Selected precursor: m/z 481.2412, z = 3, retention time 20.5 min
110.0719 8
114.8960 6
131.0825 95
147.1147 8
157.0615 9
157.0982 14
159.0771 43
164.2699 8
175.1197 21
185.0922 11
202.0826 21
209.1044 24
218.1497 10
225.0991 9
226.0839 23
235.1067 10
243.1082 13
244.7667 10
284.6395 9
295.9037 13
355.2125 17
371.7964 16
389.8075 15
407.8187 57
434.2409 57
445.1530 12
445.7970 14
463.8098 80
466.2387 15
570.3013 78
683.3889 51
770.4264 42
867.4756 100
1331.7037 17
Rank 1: SAQNSSPSLSQHAK - 99%
Mods: none; Calculated monoisotopic mass: 1440.6957 Da; Precursor error: +4.2 ppm; Bonds covered: 8 of 13; Protein match: Synaptotagmin-16 (SYT16, Q17RD7); Residues: 101-114; Species: Homo sapiens; Order not shown by the fragments: S1-A2, Q3-S6, S10-Q11
Identified fragments:
| m/z | ion |
|---|---|
| 147.11 | y1 |
| 218.15 | y2 |
| 355.21 | y3 |
| 570.30 | y5 |
| 683.39 | y6 |
| 770.43 | y7 |
| 867.48 | y8 |
| 434.24 | y8++ |
| 159.08 | b2 |
| 466.24 | y4-NH3 |
| 131.08 | a2 |
| 157.10 | internal SP-CO |
| 185.09 | internal SP |
| 202.08 | internal NS |
| 209.10 | internal HA |
| 243.11 | internal QN |
| 110.07 | imm H |

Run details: Source species: Homo sapiens. Peptides were fragmented with HCD.